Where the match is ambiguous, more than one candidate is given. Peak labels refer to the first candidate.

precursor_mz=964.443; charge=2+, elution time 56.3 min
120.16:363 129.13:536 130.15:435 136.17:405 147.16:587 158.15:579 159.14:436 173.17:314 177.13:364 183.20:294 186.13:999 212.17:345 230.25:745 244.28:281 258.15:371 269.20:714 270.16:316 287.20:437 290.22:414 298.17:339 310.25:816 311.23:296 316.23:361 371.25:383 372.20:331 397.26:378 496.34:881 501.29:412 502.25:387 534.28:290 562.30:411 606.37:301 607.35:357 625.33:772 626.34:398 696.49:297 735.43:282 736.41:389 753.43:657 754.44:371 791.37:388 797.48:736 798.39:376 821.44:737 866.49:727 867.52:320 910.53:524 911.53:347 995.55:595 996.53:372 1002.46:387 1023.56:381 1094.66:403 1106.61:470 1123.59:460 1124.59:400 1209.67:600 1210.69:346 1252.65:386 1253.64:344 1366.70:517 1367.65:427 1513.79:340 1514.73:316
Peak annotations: y1 at 147.16, y2 at 310.25, y3 at 496.34, y4 at 625.33, y5 at 753.43, y6 at 866.49, y7 at 995.55, y8 at 1123.59, y9 at 1252.65, y10 at 1366.70, y11 at 1513.79, y12++ at 821.44, b2 at 186.13, b3 at 287.20, b5 at 562.30, y1-H2O at 129.13, y5-H2O at 735.43, b3-H2O at 269.20, b4-H2O at 397.26, a2 at 158.15, a5 at 534.28, F immonium at 120.16, Y immonium at 136.17, W immonium at 159.14, y4 13C at 626.34, y5 13C at 754.44, y6 13C at 867.52, y7 13C at 996.53, y8 13C at 1124.59, y9 13C at 1253.64, y10 13C at 1367.65, y11 13C at 1514.73
Likeliest peptide: NATQFNEQELQEWYK, 99%
Chemical formula: C86H122N22O29 | Calculated monoisotopic mass: 1926.8748 Da | Share of listed intensity explained: 56% | Bond coverage: 13 of 14 | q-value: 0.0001 | Species: Exaiptasia diaphana | Residues the ladder does not order: N1-A2

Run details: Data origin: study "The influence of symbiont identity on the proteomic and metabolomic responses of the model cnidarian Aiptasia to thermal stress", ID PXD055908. Source species: Exaiptasia diaphana. The sample: material: host tissue fraction (symbionts removed). The proteins underwent trypsin digestion. The measurements used Orbitrap Fusion Lumos as the mass spectrometer and HCD for fragmentation. Fragment masses are of low resolution, good to about 0.5 m/z.